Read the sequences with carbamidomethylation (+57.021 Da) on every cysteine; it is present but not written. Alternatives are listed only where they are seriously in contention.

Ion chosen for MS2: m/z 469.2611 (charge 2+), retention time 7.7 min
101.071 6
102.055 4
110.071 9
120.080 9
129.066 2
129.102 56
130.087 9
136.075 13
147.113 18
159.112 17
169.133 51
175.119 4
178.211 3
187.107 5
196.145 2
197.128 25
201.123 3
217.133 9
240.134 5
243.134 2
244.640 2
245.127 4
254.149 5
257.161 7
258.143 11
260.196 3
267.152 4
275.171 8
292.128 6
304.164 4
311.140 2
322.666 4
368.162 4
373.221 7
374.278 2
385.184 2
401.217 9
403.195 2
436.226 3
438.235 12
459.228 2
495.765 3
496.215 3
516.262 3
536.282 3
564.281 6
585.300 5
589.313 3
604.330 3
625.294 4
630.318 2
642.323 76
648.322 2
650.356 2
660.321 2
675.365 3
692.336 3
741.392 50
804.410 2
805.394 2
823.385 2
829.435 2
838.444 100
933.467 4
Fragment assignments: 147.113 y1, 275.171 y2, 438.235 y3, 585.300 y4, 642.323 y5, 741.392 y6, 838.444 y7, 197.128 b2, 129.102 y1-18, 130.087 y1-17, 257.161 y2-18, 258.143 y2-17, 625.294 y5-17, 169.133 a2, 254.149 internal PVG, 292.128 internal YQ, 304.164 internal VGF, 311.140 internal FY, 368.162 internal GFY, 401.217 internal PVGF, 496.215 internal GFYQ, 564.281 internal PVGFY, 692.336 internal PVGFYQ, 101.071 Imm-Q, 120.080 Imm-F, 136.075 Imm-Y
Peptide: VPVGFYQK - almost certain, 99%
Bond coverage: 7 of 7
Residues whose order the peaks leave open: none

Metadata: The protein sample was treated with trypsin for digestion. Instrument = Orbitrap Fusion Lumos.